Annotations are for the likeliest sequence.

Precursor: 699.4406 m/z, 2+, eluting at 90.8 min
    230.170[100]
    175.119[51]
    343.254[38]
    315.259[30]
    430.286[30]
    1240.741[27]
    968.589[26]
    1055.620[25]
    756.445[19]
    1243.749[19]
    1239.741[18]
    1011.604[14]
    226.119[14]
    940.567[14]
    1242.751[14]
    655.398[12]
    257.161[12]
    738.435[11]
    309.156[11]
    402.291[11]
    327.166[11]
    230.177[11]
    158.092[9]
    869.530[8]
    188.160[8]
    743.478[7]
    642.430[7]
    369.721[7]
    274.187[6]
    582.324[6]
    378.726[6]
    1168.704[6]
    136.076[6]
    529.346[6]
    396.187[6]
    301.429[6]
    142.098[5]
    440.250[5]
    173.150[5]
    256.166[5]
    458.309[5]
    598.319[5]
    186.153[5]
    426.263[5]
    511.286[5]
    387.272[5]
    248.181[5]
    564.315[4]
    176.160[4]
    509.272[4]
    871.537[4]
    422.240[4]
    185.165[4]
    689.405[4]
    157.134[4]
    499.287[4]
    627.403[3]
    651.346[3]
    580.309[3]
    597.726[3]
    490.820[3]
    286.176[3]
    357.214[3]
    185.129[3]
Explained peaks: y1 +R 175.119, y2 +V 274.187, y3 +I 387.272, y4 +A 458.309, y5 +A 529.346, y6 +L 642.430, y7 +T 743.478, y8 +Q 871.537, y9 +P 968.589, y10 +S 1055.620, b1 +[TMT6plex]-L 343.254, b2 +S 430.286, b4 +PQ 655.398, b5 +T 756.445, b6 +L 869.530, b7 +A 940.567, b8 +A 1011.604, y1-17 158.092, y2-17 257.161, b5-18 738.435, a1 315.259, a2 402.291, a4 627.403, LA-28 internal 157.134, LA internal 185.129, PQ internal 226.119, LAA internal 256.166, TLA internal 286.176, PQT-18 internal 309.156, PQT internal 327.166, TLAA internal 357.214, PQTL internal 440.250, PQTLA internal 511.286, PQTLAA internal 582.324, whole tag 230.170
Putative peptide: [TMT6plex]-LSPQTLAAIVR
P(correct): 99%
Other contenders: none found
Mods: a TMT 6/10/11-plex tag on the N-terminus
Chemical formula: C60[13C]4H113N16[15N]O17
Calculated monoisotopic mass: 1396.8605 Da
Precursor error: +4.4 ppm
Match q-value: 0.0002
Source protein: Grancalcin (Gca, Q8VC88)
Residues: 158-168
Observed mass: 1396.867 Da
Stretches of unproven order: none

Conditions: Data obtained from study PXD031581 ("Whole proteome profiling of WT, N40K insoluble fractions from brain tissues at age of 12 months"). The specimen is from Mus musculus. The sample: run type: fraction series; material: hippocampus; time: 12 months of age; extract: RIPA-insoluble fraction (8 M urea, 2% SDS); tmt mix: wild type and N40K transgenic; fraction: 28. Protein digestion was performed with trypsin. Run on Q Exactive HF, fragmented with HCD.